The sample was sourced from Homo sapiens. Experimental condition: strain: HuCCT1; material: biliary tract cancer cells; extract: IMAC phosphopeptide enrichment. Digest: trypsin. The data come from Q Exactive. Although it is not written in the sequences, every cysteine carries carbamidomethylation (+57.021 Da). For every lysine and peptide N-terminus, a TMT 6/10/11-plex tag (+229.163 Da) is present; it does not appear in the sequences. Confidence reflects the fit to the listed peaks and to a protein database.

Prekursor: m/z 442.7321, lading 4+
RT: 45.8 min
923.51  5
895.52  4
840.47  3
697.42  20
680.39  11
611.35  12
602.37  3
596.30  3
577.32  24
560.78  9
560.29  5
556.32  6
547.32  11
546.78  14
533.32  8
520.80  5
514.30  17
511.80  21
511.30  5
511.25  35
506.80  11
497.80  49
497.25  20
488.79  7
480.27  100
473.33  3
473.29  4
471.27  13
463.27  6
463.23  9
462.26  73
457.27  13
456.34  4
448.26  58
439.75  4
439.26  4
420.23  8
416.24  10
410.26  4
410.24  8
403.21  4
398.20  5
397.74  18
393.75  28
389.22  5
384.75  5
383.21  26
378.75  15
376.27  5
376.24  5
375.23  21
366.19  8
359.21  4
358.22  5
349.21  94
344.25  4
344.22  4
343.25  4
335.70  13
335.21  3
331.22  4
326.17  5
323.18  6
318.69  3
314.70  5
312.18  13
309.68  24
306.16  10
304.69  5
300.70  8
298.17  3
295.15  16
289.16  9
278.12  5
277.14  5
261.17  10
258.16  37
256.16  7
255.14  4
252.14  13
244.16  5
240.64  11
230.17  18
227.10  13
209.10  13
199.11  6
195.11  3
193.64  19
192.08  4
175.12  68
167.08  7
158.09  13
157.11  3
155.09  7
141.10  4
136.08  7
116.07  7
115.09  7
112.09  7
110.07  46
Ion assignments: 175.12: y1 | 312.18: y2 | 383.21: y3 | 480.27: y4 | 240.64: y4^2+ | 577.32: y5 | 289.16: y5^2+ | 359.21: b1 | 258.16: b2^2+ | 314.70: b3^2+ | 398.20: b4^2+ | 511.25: b6^2+ | 560.78: b7^2+ | 596.30: b8^2+ | 157.11: y1-H2O | 158.09: y1-NH3 | 295.15: y2-NH3 | 366.19: y3-NH3 | 560.29: y5-NH3 | 697.42: b4-H3PO4 | 349.21: b4-H3PO4^2+ | 397.74: b5-H3PO4^2+ | 923.51: b6-H3PO4 | 462.26: b6-H3PO4^2+ | 511.80: b7-H3PO4^2+ | 331.22: a1 | 195.11: internal PP | 199.11: internal PE-CO | 209.10: internal AH | 227.10: internal PE | 306.16: internal PAH | 326.17: internal PEV | 403.21: internal PPAH | 110.07: immonium H | 112.09: immonium R-NH3 | 230.17: cleaved tag
Hits:
1. ERLS(+79.97)PEVAPPAHR - 0.99
Calculated monoisotopic mass: 1766.9032 Da | Precursor mass error: -2.2 ppm | Matched intensity: 55% | Backbone bonds with an ion: 11 of 12 | Protein match: Smad nuclear-interacting protein 1 (SNIP1, Q8TAD8) | Position in protein: 32-44 | Neutral mass: 1766.899 Da | Termini: one end was not made by the enzyme | Residues the ladder does not order: P5-E6